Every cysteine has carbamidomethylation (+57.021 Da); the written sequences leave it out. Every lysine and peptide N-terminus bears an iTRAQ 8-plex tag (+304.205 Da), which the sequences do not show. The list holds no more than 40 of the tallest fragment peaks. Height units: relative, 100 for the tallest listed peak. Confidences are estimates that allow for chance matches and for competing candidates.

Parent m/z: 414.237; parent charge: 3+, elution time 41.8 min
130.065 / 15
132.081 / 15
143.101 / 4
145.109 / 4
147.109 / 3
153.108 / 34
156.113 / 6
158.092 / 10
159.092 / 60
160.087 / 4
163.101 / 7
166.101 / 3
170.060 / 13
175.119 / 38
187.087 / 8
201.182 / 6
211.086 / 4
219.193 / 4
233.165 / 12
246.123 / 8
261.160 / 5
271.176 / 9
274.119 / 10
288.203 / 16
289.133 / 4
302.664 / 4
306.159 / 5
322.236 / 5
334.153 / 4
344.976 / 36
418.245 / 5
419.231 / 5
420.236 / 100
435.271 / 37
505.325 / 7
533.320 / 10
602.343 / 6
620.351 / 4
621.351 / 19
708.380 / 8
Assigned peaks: 175.119 = y1 | 288.203 = y2 | 435.271 = y3 | 621.351 = y4 | 708.380 = y5 | 420.236 = b1 | 533.320 = b2 | 620.351 = b3 | 158.092 = y1-NH3 | 271.176 = y2-NH3 | 418.245 = y3-NH3 | 302.664 = y4-NH3^2 | 602.343 = b3-H2O | 505.325 = a2 | 233.165 = internal FL-CO | 246.123 = internal SW-CO | 261.160 = internal FL | 274.119 = internal SW | 306.159 = internal WF-CO | 334.153 = internal WF | 159.092 = immonium W
Candidates, best first:
1. DLSWFLR | 99%
Modified residues: only the fixed ones; Chemical formula: C52[13C]7H89N14[15N]O14; Theoretical neutral mass: 1239.6919 Da; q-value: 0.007; Protein match: Phycobiliprotein ApcE (apcE, B0JW16); Protein positions: 163-169; Taxon: Microcystis aeruginosa; Neutral mass: 1239.689 Da; Order not shown by the fragments: none

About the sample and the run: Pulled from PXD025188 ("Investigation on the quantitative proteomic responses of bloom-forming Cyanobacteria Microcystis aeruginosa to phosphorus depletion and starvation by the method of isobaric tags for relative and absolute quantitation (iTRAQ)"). Derived from Microcystis aeruginosa. Cells ground in liquid nitrogen, TCA/acetone precipitation, SDT lysis, FASP trypsin digestion, 8-plex iTRAQ labelling, pooled, SCX fractionation into 15 fractions, C18 nanoLC-MS/MS (60 min) on Q Exactive, positive mode, top-10 HCD. Conditions of this sample: strain: FACHB-905; material: cells; medium: BG-11 with varied phosphorus; time: 7 days; mixed conditions: phosphorus 5.4 mg/L (2 replicates), 0.054 mg/L (3 replicates), 0 mg/L (3 replicates); fraction: SCX fraction 6. Enzymatic digestion was performed using trypsin. Measured on Q Exactive HF (HCD).